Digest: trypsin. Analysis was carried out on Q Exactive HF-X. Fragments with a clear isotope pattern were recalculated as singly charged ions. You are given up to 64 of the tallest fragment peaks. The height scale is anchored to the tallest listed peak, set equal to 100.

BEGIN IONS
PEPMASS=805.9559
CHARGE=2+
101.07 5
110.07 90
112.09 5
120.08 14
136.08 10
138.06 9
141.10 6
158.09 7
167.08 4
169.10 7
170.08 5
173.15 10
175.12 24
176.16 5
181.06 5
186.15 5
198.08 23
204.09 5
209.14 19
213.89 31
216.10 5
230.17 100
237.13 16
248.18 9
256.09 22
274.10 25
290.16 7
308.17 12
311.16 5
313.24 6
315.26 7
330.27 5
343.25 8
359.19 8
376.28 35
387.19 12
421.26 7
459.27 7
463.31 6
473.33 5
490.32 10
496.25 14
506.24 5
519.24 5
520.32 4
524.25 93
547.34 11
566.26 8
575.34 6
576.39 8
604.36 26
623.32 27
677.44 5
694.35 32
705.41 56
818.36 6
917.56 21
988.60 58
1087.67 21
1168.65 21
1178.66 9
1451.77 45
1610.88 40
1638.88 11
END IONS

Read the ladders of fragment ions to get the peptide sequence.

For precursor m/z 805.9559 and charge 2+: neutral mass 1609.897 Da.

y series from the C-terminal end, starting value H2O + H+ (19.018):
y1 376.28: +357.26 = K(+229.16)
y2 490.32: +114.04 = N
y3 547.34: +57.02 = G
y4 604.36: +57.02 = G
y5 705.41: +101.05 = T
y7 917.56: +212.15 = a gap that may be L/I + V (this step gives no order)
y8 988.60: +71.04 = A
y9 1087.67: +99.07 = V
From the final y ion to the full peptide (MH+): 523.23 = a gap (residues unknown)

b-ion ladder, read starting at the N-terminus, from a single proton (1.007):
b(n) 274.10: +273.09 = a gap that may be S + W (this step gives no order)
b(n) 387.19: +113.09 = L/I
b(n) 524.25: +137.06 = H
b(n) 623.32: +99.07 = V
b(n) 694.35: +71.03 = A

Putting the steps together: (273.09 Da)LHVA(212.15 Da)TGGNK(+229.16). This is not a full sequence. Leu and Ile weigh the same, so both are written L.

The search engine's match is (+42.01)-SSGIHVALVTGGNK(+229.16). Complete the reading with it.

273.09: (+42.01)-SSG, 273.096 by calculation
212.15: LV, 212.152 by calculation
The whole peptide comes to 1609.899 Da, against 1609.897 measured.

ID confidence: high
Assigned peaks: 376.28 y1, 490.32 y2, 547.34 y3, 604.36 y4, 705.41 y5, 917.56 y7, 988.60 y8, 1087.67 y9, 274.10 b3, 387.19 b4, 524.25 b5, 623.32 b6, 694.35 b7, 256.09 b3-H2O, 506.24 b5-H2O, 359.19 a4, 496.25 a5, 209.14 int. HV-CO, 216.10 int. TGG, 237.13 int. HV, 308.17 int. GIH, 421.26 int. IHVA, 110.07 immonium H, 230.17 whole tag